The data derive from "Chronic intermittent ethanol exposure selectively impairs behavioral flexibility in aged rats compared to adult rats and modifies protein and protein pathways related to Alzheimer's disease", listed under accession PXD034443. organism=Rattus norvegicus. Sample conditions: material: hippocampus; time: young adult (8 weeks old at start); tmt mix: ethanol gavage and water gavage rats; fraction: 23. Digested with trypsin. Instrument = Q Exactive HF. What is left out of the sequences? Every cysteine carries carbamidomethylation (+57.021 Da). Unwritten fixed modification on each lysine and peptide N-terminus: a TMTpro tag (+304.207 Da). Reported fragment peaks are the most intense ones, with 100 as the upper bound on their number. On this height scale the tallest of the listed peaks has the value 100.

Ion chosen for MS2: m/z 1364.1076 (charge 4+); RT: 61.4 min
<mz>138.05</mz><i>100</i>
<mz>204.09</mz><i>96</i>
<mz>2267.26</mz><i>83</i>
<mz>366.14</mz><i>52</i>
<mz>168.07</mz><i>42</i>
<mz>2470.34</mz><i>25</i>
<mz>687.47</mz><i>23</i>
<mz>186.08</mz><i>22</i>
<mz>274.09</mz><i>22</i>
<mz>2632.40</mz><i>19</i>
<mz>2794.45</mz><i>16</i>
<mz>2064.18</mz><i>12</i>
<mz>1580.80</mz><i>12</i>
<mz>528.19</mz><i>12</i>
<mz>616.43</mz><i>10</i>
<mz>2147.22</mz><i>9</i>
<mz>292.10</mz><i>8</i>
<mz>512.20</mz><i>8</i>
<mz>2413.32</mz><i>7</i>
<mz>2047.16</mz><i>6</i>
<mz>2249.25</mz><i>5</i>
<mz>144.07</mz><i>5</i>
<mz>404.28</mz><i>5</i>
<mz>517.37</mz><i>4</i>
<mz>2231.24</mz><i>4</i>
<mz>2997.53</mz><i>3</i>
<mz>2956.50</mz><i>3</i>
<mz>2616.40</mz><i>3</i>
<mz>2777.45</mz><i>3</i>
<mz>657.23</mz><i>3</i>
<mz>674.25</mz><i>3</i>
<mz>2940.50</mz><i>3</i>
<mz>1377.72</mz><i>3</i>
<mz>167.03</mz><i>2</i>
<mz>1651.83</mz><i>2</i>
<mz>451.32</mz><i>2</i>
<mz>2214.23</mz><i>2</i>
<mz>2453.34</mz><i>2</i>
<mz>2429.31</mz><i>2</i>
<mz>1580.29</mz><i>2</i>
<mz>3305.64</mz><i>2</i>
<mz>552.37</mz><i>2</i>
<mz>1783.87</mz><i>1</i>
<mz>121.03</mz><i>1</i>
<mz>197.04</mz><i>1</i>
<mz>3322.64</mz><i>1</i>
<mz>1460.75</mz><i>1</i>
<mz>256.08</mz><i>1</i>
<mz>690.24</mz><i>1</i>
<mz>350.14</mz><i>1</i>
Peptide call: VLVAPPSEEANTTK with an N-glycan of about 3389 Da, composition not settled
Confidence: fairly confident
Assigned peaks:
ion	m/z
ox HexNAc fragment	138.05
ox HexNAc fragment	144.07
ox HexNAc-2H2O	168.07
ox HexNAc-H2O	186.08
ox HexNAc	204.09
ox NeuAc-H2O	274.09
ox NeuAc	292.10
ox HexHexNAc	366.14
b1	404.28
y1	451.32
ox HexHexNAcFuc	512.20
b2	517.37
ox Hex2HexNAc	528.19
y2	552.37
b3	616.43
ox HexHexNAcNeuAc	657.23
b4	687.47
y10	1377.72
Y0	2064.18
Y1	2267.26
Y1+Fuc	2413.32
Y2	2470.34
Y2+Fuc	2616.40
Y3	2632.40
Y4	2794.45
Y5	2956.50